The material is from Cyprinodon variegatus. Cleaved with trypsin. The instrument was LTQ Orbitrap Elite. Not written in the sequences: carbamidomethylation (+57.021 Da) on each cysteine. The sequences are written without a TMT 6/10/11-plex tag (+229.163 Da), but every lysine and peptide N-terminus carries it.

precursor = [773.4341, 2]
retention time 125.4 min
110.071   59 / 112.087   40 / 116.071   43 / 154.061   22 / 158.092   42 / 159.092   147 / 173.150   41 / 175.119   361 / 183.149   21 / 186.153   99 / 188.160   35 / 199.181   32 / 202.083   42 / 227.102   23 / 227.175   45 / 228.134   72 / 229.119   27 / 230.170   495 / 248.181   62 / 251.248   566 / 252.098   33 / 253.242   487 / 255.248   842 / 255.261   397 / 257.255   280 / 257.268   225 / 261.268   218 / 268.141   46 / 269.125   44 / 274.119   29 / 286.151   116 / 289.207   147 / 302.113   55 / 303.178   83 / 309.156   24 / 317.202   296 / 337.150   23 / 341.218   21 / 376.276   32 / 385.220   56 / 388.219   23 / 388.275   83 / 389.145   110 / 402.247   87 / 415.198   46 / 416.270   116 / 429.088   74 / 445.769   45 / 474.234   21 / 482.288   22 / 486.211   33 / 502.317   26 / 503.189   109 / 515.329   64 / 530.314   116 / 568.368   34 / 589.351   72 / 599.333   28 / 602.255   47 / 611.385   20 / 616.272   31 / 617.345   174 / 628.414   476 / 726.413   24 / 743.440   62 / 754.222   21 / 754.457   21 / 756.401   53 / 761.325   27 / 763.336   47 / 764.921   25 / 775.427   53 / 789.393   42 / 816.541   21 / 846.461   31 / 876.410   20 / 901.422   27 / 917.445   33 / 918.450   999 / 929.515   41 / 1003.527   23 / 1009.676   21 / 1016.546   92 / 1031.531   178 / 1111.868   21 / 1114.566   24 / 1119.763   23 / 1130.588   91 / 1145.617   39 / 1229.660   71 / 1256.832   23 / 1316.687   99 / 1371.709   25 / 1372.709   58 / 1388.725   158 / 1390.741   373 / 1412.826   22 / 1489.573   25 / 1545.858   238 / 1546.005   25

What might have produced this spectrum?
SVNSWDIIVQR
P(correct): 99%
Next best: none found

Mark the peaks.
imm(R-NH3) at 112.087, y1-NH3+ at 158.092, imm(W) at 159.092, y1+ at 175.119, whole tag at 230.170, y2-NH3+ at 286.151, a1+ at 289.207, y2+ at 303.178, b1+ at 317.202, int(IVQ) at 341.218, y3-NH3+ at 385.220, a2+ at 388.275, int(SWD) at 389.145, y3+ at 402.247, int(WDI) at 415.198, b2+ at 416.270, a3+ at 502.317, int(NSWD) at 503.189, y4+ at 515.329, b3+ at 530.314, a4+ at 589.351, b4-H2O+ at 599.333, y5-NH3+ at 611.385, b4+ at 617.345, y5+ at 628.414, y6-NH3+ at 726.413, y6+ at 743.440, prec-NH3++ at 764.921, b6-NH3+ at 901.422, b6+ at 918.450, y7+ at 929.515, y8+ at 1016.546, b7+ at 1031.531, y9+ at 1130.588, y10+ at 1229.660, prec+ at 1545.858